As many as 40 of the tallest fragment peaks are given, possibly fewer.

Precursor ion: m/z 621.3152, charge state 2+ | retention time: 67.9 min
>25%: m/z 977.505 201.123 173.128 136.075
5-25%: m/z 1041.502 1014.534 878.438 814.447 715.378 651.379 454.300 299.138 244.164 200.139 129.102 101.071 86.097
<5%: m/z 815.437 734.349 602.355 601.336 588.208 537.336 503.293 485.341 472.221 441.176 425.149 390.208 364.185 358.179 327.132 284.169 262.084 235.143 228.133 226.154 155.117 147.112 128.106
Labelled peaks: 147.11 -> y_1 +K; 244.16 -> y_2 +P; 454.30 -> y_4 +PL; 601.34 -> y_5 +M(+15.99); 715.38 -> y_6 +N; 878.44 -> y_7 +Y; 1041.50 -> y_8 +Y; 201.12 -> b_2 +TV; 364.19 -> b_3 +Y; 129.10 -> y_1-18; 226.15 -> y_2-18; 537.34 -> y_5-64; 651.38 -> y_6-64; 814.45 -> y_7-64; 977.51 -> y_8-64; 173.13 -> a_2; 262.08 -> int NM(+15.99); 299.14 -> int YY-28; 327.13 -> int YY; 358.18 -> int M(+15.99)PL; 425.15 -> int YNM(+15.99); 441.18 -> int YYN; 472.22 -> int NM(+15.99)PL; 588.21 -> int YYNM(+15.99); 86.10 -> immonium L/I; 136.08 -> immonium Y
Leading candidate: TVYYNM(+15.99)PLPK
Chance of being right: 0.99
Next best: none in contention
Elemental formula: C58H88N12O16S; Theoretical neutral mass: 1240.6162 Da; Precursor error: -0.3 ppm; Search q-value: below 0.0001; Protein: Phospholipid-transporting ATPase DNF1 (DNF1, P32660); Location: 169-178; Precursor neutral mass: 1240.616 Da; Order not fixed by the main ion series: T1-V2, P7-L8

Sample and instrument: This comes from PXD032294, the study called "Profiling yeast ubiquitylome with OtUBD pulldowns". The sample comes from Saccharomyces cerevisiae. Experimental condition: material: whole cell lysate, affinity pulldown eluate; medium: YPD; time: mid-exponential phase. The peptides result from digestion with trypsin. Source instrument: Q Exactive.